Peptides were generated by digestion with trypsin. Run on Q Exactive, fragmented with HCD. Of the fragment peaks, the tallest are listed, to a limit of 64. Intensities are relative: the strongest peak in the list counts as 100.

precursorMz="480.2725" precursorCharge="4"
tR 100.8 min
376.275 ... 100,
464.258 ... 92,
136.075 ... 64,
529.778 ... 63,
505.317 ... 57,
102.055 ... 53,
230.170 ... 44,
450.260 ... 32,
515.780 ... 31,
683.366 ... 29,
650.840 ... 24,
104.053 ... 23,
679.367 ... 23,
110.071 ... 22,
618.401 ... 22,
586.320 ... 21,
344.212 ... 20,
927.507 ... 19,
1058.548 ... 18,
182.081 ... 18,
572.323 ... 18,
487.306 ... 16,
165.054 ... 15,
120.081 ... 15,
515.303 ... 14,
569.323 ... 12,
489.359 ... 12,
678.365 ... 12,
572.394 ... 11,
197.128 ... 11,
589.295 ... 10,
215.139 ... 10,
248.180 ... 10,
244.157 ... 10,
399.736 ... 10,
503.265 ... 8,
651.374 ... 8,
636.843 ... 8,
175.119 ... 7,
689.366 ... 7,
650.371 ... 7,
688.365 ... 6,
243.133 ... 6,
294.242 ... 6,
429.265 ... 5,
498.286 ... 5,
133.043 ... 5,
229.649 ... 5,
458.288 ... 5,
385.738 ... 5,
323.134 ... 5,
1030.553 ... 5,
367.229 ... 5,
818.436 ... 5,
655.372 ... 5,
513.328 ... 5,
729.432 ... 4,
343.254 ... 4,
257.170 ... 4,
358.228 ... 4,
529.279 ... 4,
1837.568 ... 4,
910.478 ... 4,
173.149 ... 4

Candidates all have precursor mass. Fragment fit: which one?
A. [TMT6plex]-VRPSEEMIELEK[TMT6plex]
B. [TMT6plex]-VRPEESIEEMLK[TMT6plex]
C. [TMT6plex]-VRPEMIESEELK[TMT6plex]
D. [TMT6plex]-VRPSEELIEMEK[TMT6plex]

A.

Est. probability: 0.99
Peak labels:
* 102.055 = E immonium
* 104.053 = M immonium
* 215.139 = internal IE-CO
* 230.170 = whole tag
* 243.133 = internal IE
* 244.157 = y2-H2O^2
* 376.275 = y1
* 399.736 = b5^2
* 464.258 = b6^2
* 487.306 = y2-H2O
* 505.317 = y2
* 529.778 = b7^2
* 586.320 = b8^2
* 618.401 = y3
* 650.840 = b9^2
* 729.432 = y4-H2O
* 910.478 = b6-NH3
* 927.507 = b6
* 1030.553 = a7
* 1058.548 = b7